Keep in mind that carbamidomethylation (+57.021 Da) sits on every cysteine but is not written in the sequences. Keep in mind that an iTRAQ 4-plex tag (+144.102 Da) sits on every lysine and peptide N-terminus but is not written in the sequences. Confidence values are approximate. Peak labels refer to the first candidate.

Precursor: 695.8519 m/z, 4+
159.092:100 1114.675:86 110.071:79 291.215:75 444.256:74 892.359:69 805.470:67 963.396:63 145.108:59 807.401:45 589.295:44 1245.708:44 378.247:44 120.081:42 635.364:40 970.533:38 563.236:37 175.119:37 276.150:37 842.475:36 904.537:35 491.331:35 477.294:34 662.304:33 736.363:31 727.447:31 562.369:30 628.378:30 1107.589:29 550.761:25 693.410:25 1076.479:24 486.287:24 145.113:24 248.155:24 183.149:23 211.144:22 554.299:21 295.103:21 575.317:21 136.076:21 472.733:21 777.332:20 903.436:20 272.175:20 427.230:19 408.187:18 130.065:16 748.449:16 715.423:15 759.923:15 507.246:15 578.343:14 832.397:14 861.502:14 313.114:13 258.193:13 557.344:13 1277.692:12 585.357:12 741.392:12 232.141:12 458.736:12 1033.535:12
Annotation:
110.071 imm(H)
145.108 cleaved tag
159.092 imm(W)
175.119 y1+
232.141 b1+
427.230 y4-NH3+
444.256 y4+
554.299 y10++
557.344 y5+
563.236 b4+
628.378 y6+
662.304 b5+
727.447 y7+
759.923 y14++
777.332 b6+
842.475 y8+
892.359 b7+
963.396 b8+
970.533 y9+
1076.479 b9+
1107.589 y10+
1277.692 y12+
Candidate: SNCGVDDALWLQGLHQDVALPATR (confident)
Modifications: only the fixed ones
Molecular formula: C117[13C]3H190N35[15N]O38S
Monoisotopic mass: 2779.3833 Da
Error: -1.7 ppm
Intensity explained: 42%
Backbone bonds with an ion: 17 of 23
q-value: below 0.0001
From protein: Disintegrin and metalloproteinase domain-containing protein 28 (Adam28, Q9JLN6)
Residues: 169-192
Species: Mus musculus
Measured neutral mass: 2779.378 Da

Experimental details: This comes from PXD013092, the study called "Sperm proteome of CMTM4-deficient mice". The material is from Mus musculus. Conditions of this sample: material: sperm; itraq mix: Cmtm4 knockout and wild type. Digestion: trypsin. Tandem mass spectra were obtained on Q Exactive.